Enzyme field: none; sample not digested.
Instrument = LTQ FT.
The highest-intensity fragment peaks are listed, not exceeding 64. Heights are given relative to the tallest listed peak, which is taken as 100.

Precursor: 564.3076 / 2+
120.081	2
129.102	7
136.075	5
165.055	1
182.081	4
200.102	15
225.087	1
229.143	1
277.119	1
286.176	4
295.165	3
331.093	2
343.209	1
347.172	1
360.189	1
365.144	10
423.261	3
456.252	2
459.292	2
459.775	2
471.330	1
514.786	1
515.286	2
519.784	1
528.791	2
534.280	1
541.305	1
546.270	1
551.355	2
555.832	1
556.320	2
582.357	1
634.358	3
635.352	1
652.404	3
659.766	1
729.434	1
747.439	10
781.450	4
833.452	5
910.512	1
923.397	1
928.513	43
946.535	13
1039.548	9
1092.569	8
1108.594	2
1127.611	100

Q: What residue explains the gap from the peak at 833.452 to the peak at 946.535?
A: The gap comes to 113.083. The residue that fits is leucine or isoleucine (L/I), residue mass 113.084.

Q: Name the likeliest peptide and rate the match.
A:
1) AQFETKKLY: secure, 99%

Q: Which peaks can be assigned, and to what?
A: [(120.081, "F immonium"), (136.075, "Y immonium"), (182.081, "y1"), (200.102, "b2"), (277.119, "int(FE)"), (295.165, "y2"), (347.172, "b3"), (423.261, "y3"), (456.252, "y7-NH3^2"), (471.330, "int(TKKL)"), (519.784, "y8-H2O^2"), (528.791, "y8^2"), (551.355, "y4"), (652.404, "y5"), (781.450, "y6"), (833.452, "b7"), (910.512, "y7-H2O"), (928.513, "y7"), (946.535, "b8"), (1039.548, "y8-NH3"), (1127.611, "precursor")]

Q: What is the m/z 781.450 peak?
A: The ion y6 gives the peak at m/z 781.450; it corresponds to the last 6 residues (ETKKLY), charge 1+.

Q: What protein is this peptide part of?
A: Selenoprotein F (SELENOF, O60613), residues 78 to 86.

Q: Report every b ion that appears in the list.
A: b2, b3, b7 and b8.